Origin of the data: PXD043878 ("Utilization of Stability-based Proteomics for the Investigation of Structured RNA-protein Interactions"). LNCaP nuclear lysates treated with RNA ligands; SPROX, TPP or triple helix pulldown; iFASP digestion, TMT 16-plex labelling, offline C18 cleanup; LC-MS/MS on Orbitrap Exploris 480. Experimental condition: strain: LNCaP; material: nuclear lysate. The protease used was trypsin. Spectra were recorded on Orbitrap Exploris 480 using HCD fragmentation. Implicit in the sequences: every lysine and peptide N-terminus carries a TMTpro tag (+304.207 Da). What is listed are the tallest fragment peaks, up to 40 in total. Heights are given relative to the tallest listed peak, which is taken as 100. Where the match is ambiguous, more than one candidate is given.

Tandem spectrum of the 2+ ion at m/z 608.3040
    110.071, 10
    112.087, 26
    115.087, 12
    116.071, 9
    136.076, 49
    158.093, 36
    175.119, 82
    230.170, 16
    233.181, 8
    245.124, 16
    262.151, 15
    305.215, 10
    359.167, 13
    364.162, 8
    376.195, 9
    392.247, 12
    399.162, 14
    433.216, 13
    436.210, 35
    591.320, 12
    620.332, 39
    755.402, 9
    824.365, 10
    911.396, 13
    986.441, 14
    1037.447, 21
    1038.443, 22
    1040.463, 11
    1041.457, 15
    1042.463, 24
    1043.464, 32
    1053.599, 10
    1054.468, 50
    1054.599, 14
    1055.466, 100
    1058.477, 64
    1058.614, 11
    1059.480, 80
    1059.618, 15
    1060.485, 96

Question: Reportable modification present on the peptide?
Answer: No, none.

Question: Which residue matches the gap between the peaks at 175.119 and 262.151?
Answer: The step is 87.032; serine (S) has residue mass 87.032 and matches it.

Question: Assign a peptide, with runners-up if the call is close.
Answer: SGGGGYGNSR [0.99]

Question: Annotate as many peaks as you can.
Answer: 175.119 -> y1+; 136.076 -> imm Y; 620.332 -> b5+; 158.093 -> y1-NH3+; 112.087 -> imm R-NH3; 245.124 -> y2-NH3+; 262.151 -> y2+; 433.216 -> y4+; 359.167 -> y3-NH3+; 392.247 -> b1+; 824.365 -> y9+; 305.215 -> whole tag; 376.195 -> y3+